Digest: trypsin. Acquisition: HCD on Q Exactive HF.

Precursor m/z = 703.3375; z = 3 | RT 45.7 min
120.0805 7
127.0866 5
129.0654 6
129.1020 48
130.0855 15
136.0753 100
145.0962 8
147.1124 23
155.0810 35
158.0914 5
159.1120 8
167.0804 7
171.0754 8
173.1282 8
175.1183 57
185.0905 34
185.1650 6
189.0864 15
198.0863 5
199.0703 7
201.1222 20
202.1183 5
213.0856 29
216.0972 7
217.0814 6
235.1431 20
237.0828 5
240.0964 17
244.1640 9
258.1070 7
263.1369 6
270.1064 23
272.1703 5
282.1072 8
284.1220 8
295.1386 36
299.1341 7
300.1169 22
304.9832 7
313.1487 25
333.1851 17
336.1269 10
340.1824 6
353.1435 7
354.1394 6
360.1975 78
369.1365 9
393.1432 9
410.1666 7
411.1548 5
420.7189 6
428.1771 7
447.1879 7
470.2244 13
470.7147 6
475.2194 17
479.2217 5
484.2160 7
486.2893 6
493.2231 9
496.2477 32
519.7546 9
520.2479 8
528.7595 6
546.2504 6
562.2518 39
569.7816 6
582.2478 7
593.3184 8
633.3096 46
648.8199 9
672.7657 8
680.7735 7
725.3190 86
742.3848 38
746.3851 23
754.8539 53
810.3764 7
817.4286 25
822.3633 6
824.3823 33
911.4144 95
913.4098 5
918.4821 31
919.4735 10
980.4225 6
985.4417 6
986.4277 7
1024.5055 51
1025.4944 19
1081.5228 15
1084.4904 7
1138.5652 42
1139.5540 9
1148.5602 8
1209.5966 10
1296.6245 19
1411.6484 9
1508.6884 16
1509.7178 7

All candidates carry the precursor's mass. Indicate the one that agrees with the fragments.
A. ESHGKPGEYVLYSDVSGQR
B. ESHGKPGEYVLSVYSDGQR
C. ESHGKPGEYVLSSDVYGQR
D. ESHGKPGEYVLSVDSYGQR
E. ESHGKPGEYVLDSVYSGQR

B: ESHGKPGEYVLSVYSDGQR. b and y ions that find a matching peak: 11 for A, 15 for B, 12 for C, 13 for D and 11 for E.

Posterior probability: 99%
Peak identities: 136.08 = immonium Y, 911.41 = y8, 725.32 = y6, 360.20 = y3, 175.12 = y1, 1024.51 = y9, 562.25 = y5, 824.38 = y7, 475.22 = y4, 189.09 = a2, 336.13 = b3-H2O, 493.22 = b9 2+, 284.12 = internal PGE, 1084.49 = b10, 484.22 = b9-H2O 2+, 199.07 = b2-H2O, 447.19 = internal PGEY, 985.44 = b9, 546.25 = internal PGEYV, 822.36 = b8, 217.08 = b2, 354.14 = b3, 158.09 = y1-NH3, 411.15 = b4
Apparently also in the isolation window: ATDPSQPDSAGYTALHYASR [z=3] - 333.19 = y3, 496.25 = y4, 633.31 = y5, 817.43 = y7, 1138.57 = y10, 1209.60 = y11, 1296.62 = y12, 1411.65 = y13